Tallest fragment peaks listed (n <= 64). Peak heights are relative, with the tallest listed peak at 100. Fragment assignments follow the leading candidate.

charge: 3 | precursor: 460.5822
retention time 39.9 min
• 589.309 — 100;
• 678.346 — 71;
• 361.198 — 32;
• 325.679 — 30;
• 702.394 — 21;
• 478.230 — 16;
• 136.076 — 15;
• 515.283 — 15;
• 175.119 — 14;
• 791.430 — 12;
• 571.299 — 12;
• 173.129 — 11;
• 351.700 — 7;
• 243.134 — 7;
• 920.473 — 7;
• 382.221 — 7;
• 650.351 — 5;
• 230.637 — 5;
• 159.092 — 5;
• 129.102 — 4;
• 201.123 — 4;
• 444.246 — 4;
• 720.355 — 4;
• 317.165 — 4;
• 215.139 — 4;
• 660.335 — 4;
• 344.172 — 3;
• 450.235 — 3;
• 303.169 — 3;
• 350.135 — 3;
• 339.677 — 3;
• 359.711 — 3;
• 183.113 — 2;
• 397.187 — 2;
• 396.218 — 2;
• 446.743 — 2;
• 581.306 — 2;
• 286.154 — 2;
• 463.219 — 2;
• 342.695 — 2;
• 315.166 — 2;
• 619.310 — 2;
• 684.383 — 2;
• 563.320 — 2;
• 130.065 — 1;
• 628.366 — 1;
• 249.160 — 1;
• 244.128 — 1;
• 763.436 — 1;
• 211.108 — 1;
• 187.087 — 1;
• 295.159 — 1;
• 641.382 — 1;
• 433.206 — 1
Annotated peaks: immonium Y 136.076; immonium W 159.092; a2 173.129; y1 175.119; b2-H2O 183.113; b2 201.123; LE-CO internal 215.139; y3^2 230.637; LE internal 243.134; KD internal 244.128; y4-H2O^2 286.154; y4^2 295.159; KDA internal 315.166; b6^2 339.677; y5-H2O^2 342.695; y2-NH3 344.172; DAY internal 350.135; y5^2 351.700; y2 361.198; b7^2 396.218; b4 444.246; DAYL internal 463.219; KDAY internal 478.230; b5 515.283; y4-H2O 571.299; y9-H2O^2 581.306; y4 589.309; a6 650.351; b6-H2O 660.335; b6 678.346; y5-H2O 684.383; y5 702.394; a7 763.436; b7 791.430; b8 920.473
Rank 1: SLKDAYLEVWR 99%
PTMs: none
Formula: C64H98N16O18
Calculated mass: 1378.7245 Da
Mass error: +0.2 ppm
Explained intensity: 85%
Order not fixed by the main ion series: S1-L2, K3-D4

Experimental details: Sample conditions: run type: standard. Fragmentation method: HCD. These are synthetic peptides, not a digest.